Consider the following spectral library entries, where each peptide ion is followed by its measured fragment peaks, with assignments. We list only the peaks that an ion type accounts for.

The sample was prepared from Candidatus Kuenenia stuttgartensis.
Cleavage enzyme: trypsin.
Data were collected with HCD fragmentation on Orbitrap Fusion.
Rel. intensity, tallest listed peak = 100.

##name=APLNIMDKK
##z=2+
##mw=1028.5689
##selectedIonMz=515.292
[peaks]
	129.103   47 <y1-H2O>
	130.087   12 <y1-NH3>
	141.103   45 <a2>
	147.114   28 <y1>
	169.098   44 <b2>
	183.150   27 <internal-PL-CO>
	200.141   7 <internal-LN-CO>
	211.145   17 <internal-PL>
	228.136   19 <internal-LN>
	244.130   7 <internal-DK>
	257.199   8 <y2-H2O>
	275.209   62 <y2>
	282.183   8 <b3>
	325.189   18 <internal-PLN>
	375.172   7 <internal-MDK>
	390.237   12 <y3>
	396.226   15 <b4>
	431.249   6 <y7++>
	438.274   10 <internal-PLNI>
	470.771   8 <y8-H2O++>
	471.261   8 <y8-NH3++>
	474.205   6 <internal-NIMD>
	479.776   100 <y8++>
	481.316   10 <a5>
	506.294   19 <precursor-H2O++>
	509.311   10 <b5>
	521.278   28 <y4>
	634.363   23 <y5>
	684.342   18 <internal-PLNIMD>
	730.395   6 <y6-H2O>
	731.377   10 <y6-NH3>
	748.406   81 <y6>
	755.380   19 <b7>
	844.469   6 <y7-NH3>
	861.491   74 <y7>
	958.545   14 <y8>
Confidence: 99%